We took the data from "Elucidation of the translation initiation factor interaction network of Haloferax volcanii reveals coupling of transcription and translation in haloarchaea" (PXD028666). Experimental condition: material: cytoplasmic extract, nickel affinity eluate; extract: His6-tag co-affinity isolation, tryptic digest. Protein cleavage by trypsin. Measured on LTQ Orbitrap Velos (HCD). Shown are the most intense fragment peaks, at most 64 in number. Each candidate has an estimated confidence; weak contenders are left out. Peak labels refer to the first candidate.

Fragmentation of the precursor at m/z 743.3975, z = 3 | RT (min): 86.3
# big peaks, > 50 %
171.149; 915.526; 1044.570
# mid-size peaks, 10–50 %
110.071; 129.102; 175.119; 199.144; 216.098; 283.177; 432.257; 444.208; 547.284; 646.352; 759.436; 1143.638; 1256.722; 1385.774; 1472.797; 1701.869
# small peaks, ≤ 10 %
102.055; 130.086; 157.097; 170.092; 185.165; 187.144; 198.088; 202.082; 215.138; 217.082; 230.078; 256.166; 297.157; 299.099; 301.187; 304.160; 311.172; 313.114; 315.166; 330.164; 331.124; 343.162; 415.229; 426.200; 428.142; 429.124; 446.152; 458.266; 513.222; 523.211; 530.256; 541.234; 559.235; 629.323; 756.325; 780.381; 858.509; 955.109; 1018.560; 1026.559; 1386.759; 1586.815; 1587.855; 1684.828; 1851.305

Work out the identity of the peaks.
y1 +R 175.119 | y2 +E 304.160 | y3 +K 432.257 | y4 +D 547.284 | y5 +V 646.352 | y6 +I 759.436 | y7 +V 858.509 | y8 +G 915.526 | y8²⁺ 458.266 | y9 +E 1044.570 | y10 +V 1143.638 | y11 +L 1256.722 | y12 +E 1385.774 | y13 +S 1472.797 | y15 +DN 1701.869 | b2 +VV 199.144 | b3 +G 256.166 | y3-NH3 415.229 | y4-NH3 530.256 | y5-NH3 629.323 | y5-NH3²⁺ 315.166 | y9-H2O 1026.559 | y15-NH3 1684.828 | a2 171.149 | int. VG-CO 129.102 | int. VG 157.097 | int. TI-CO 187.144 | int. GGT-H2O 198.088 | int. NS 202.082 | int. TI 215.138 | int. GGT 216.098 | int. SE 217.082 | int. DN 230.078 | int. NSE-H2O 313.114 | int. TID 330.164 | int. NSE 331.124 | int. IDN 343.162 | int. TIDN 444.208 | int. DNSE 446.152 | immonium E 102.055

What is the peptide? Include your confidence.
VVGGTIDNSELVEGVIVDKER [99%]